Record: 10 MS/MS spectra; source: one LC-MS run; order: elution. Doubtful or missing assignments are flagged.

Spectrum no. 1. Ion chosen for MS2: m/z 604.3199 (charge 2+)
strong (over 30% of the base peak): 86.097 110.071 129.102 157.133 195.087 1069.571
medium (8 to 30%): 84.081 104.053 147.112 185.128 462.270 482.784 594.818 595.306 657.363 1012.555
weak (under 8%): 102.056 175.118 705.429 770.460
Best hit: HGNQLGGLSAPR as its M+1 isotope (85%)
Theoretical neutral mass: 1205.6265 Da | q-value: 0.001 | Precursor neutral mass: 1206.625 Da (M+1 peak) | Order not fixed by the main ion series: N3-Q4, G6-P11
Annotation:
- immonium L/I, 86.097
- immonium H, 110.071
- y1, 175.118
- b2, 195.087
- precursor-H2O++, 594.818
- precursor-NH3++, 595.306
- y7, 657.363
- y8, 770.460
- y10, 1012.555
- y11, 1069.571

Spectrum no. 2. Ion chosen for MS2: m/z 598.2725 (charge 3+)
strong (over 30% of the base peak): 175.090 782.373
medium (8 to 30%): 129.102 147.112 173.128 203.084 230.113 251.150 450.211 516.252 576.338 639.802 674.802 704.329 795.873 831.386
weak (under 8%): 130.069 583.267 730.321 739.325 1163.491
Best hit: MALEGKDDN(-17.03)EMGTTAVK (35%)
Precursor neutral mass: 1791.796 Da
Annotation:
- y1-H2O, 129.102
- y1, 147.112
- a2, 175.090
- b2, 203.084
- y6, 576.338
- y13++, 674.802
- y14-H2O++, 730.321
- y14++, 739.325
- y15++, 795.873
- y16++, 831.386
- y11, 1163.491

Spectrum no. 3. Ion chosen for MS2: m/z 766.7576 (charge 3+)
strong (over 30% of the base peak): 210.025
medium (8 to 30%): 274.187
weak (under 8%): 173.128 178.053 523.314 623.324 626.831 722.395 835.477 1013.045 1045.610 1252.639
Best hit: SLTGPKAPDKAADPIIVHPDVR as its M+1 isotope (60%)
Precursor neutral mass: 2297.251 Da (M+1 peak)
Annotation:
- a2, 173.128
- y2, 274.187
- y9++, 523.314
- y5, 623.324
- b13++, 626.831
- y6, 722.395
- y7, 835.477
- y9, 1045.610
- b13, 1252.639

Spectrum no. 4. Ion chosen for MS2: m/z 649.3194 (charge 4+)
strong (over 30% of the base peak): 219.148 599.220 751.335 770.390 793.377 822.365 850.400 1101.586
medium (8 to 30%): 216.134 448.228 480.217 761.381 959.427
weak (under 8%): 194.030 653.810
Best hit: SKPGRDEHLDTWVLHATSDWSR as its M+1 isotope (90%)
Theoretical neutral mass: 2592.2469 Da | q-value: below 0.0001 | Precursor neutral mass: 2593.248 Da (M+1 peak) | Order not fixed by the main ion series: S1-K2, P3-E7, H8-V13, T17-D19, W20-R22
Annotation:
- b2, 216.134
- y3, 448.228
- y8++, 480.217
- y6, 751.335
- b13++, 761.381
- b7, 770.390
- y20+++, 793.377
- y7, 822.365
- y8, 959.427

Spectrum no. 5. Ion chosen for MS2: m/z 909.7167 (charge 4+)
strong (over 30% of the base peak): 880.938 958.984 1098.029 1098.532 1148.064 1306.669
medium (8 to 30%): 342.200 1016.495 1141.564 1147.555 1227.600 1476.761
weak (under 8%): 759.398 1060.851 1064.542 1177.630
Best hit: VLELTDGKKC(+57.02)PVVYDGVGADTWLTSLDC(+57.02)LRPR as its M+2 isotope (60%)
Precursor neutral mass: 3634.838 Da (M+2 peak)
Annotation:
- b3, 342.200
- y12++, 759.398
- y15++, 880.938
- y17++, 958.984
- y18++, 1016.495
- y19++, 1098.029
- y19++ 13C, 1098.532
- y20++, 1147.555
- y20++ 13C, 1148.064

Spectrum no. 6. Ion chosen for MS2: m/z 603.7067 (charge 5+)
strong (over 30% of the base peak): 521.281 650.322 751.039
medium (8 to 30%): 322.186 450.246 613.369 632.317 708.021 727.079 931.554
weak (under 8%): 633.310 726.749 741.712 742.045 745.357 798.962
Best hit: KLATQALYQWHMAQHSLNEIEAQFR as its M+1 isotope (80%); alternatively KLATQALYQWHMAQHSLN(+0.98)EIEAQFR (5%)
Precursor neutral mass: 3013.497 Da (M+1 peak)
Annotation under the best match:
- y2, 322.186
- y3, 450.246
- y4, 521.281
- b6, 613.369
- b16+++, 632.317
- y5, 650.322
- b18+++, 708.021
- b19+++, 751.039

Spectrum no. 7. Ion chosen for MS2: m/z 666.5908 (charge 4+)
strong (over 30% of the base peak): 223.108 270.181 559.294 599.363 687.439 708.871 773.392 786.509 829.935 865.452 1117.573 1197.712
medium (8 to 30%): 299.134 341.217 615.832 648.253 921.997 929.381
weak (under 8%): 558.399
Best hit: ASYSMEFSKYAEAPSNIVEALVKK as its M+1 isotope (60%)
Precursor neutral mass: 2662.334 Da (M+1 peak)
Annotation:
- internal PSN, 299.134
- y5, 558.399
- y11++, 599.363
- y6, 687.439
- y7, 786.509
- y11, 1197.712

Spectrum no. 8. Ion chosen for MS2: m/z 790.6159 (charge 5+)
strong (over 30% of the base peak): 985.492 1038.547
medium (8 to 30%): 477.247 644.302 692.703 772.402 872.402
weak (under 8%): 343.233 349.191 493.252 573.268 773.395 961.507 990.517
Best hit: IAHGMFSGALISAAVAC(+57.02)TLPGPGTIYLGQQMSFQKPVK as its M+2 isotope (60%)
Precursor neutral mass: 3948.043 Da (M+2 peak)
Annotation:
- y3, 343.233
- b10++, 493.252
- y19+++, 692.703
- b9, 872.402
- y17++, 961.507
- b10, 985.492
- y19++, 1038.547

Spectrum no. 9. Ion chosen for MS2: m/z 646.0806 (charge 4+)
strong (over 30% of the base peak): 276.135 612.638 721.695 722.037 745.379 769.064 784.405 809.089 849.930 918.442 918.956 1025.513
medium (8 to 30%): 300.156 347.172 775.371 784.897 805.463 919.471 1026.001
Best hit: AGFAAIDVHMSDILAGRVDFEAFK as its M+1 isotope (50%); alternatively AGFAAIDVHMSDILAGRVDFAEFK as its M+1 isotope (40%)
Precursor neutral mass: 2580.293 Da (M+1 peak)
Annotation under the best match:
- b3, 276.135
- internal AID, 300.156
- b4, 347.172
- y16+++, 612.638
- y19+++, 721.695
- b8, 745.379
- y21+++, 769.064
- y14++, 784.405
- y15++, 849.930
- y16++, 918.442
- y18++, 1025.513

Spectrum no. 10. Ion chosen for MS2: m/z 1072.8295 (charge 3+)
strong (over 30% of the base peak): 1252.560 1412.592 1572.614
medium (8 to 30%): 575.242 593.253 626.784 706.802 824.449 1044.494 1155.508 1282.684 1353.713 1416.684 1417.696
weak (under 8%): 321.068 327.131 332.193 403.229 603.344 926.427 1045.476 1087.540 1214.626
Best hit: ESGFATPNIGLLTDIIC(+57.02)C(+57.02)PGGDYC(+57.02)SLANAK as its M+2 isotope (80%); alternatively ESGFATPN(+0.98)IGLLTDIIC(+57.02)C(+57.02)PGGDYC(+57.02)SLANAK as its M+1 isotope (10%)
Precursor neutral mass: 3215.467 Da (M+2 peak)
Annotation under the best match:
- internal C(+57.02)C(+57.02), 321.068
- internal PGGD, 327.131
- y3, 332.193
- y4, 403.229
- b6-H2O, 575.242
- b6, 593.253
- y6, 603.344
- y12++, 626.784
- y13++, 706.802
- y8, 926.427
- b11, 1087.540
- y11, 1155.508
- y12, 1252.560
- y13, 1412.592
- b14, 1416.684
- b14 13C, 1417.696
- y14, 1572.614

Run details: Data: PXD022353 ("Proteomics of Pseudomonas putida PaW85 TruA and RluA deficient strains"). The sample was taken from Pseudomonas putida KT2440. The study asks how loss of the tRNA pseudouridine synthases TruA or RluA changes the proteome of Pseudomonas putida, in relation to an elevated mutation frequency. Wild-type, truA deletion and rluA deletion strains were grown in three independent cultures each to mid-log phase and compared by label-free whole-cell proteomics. Sample conditions: strain: PaW85 (KT2440 isogenic); material: whole cells; genotype: truA deletion; medium: M9 glucose + casamino acids; time: mid-log phase. The digest was prepared with trypsin. The instrument was LTQ Orbitrap XL.